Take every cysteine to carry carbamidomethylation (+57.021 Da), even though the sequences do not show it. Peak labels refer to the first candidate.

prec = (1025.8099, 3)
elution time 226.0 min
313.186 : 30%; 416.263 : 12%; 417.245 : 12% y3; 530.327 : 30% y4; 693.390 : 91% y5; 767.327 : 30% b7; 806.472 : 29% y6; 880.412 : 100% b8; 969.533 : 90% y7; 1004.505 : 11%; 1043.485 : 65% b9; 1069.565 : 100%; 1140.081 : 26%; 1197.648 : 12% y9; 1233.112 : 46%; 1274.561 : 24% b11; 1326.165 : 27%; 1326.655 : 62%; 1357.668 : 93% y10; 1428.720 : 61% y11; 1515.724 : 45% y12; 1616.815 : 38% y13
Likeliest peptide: HLTDADNIYCAGGATSACDLYIYLIER
Reliability: 0.75
Other contenders: HLTDADNLYCAGGATSACDLYIYLIER (prob. 0.25)
Mass alone cannot separate the I and L versions.
Measured neutral mass: 3074.408 Da

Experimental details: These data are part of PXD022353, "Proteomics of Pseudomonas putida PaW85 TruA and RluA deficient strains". The origin of the sample is Pseudomonas putida KT2440. Experimental condition: strain: PaW85 (KT2440 isogenic); material: whole cells; genotype: rluA deletion; medium: M9 glucose + casamino acids; time: mid-log phase. The peptides result from digestion with trypsin. Data were collected on LTQ Orbitrap XL.